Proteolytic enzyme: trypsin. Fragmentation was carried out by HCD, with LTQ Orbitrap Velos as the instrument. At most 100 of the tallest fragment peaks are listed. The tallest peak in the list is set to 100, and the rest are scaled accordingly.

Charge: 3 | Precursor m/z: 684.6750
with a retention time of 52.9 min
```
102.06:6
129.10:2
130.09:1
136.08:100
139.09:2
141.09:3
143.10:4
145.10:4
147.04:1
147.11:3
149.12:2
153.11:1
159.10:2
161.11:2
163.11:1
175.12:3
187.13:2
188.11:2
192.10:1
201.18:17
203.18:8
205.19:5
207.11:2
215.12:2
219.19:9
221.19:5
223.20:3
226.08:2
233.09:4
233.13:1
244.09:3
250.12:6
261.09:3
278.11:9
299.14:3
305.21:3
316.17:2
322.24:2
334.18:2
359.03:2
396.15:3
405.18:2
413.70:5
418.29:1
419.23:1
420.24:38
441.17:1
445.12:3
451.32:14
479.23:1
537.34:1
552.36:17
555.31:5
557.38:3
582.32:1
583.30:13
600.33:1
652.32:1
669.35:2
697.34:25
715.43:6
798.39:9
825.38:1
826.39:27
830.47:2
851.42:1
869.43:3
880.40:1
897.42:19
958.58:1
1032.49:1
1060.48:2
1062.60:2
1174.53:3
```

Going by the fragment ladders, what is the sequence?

The precursor is at m/z 684.6750, its charge is 3+, and its neutral mass is 2051.003 Da.

y ions read from the C-terminal end; the starting point is water plus a proton (19.018):
y1 451.32: +432.30 = K(+304.21)
y2 552.36: +101.04 = T
y3 715.43: +163.07 = Y
From: last y ion; to: whole peptide (MH+); difference: 1336.58 = an unresolved gap

Take a proton (1.007) as the start and read the b series from the N-terminus:
b1 420.24: +419.23 = D with the terminal +304.21
b2 583.30: +163.06 = Y
b3 697.34: +114.04 = N
b4 826.39: +129.05 = E
b5 897.42: +71.03 = A
b6 1060.48: +163.06 = Y
b7 1174.53: +114.05 = N

Given the precursor mass, the b ion at 1174.53 and the y ion at 715.43 break bonds that are 163.06 apart: Y

With a calculated mass of 2051.010 Da, [iTRAQ8plex]-DYNEAYNYYTK[iTRAQ8plex] is the matched peptide.

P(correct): 0.99
Ion assignments: {"102.06": "imm E", "136.08": "imm Y", "226.08": "internal NE-H2O", "244.09": "internal NE", "250.12": "internal YN-CO", "278.11": "internal YN", "305.21": "whole tag", "420.24": "b1", "441.17": "internal YNY", "451.32": "y1", "552.36": "y2", "555.31": "a2", "583.30": "b2", "669.35": "a3", "697.34": "b3", "715.43": "y3", "798.39": "a4", "826.39": "b4", "869.43": "a5", "880.40": "b5-NH3", "897.42": "b5", "1032.49": "a6", "1060.48": "b6", "1174.53": "b7"}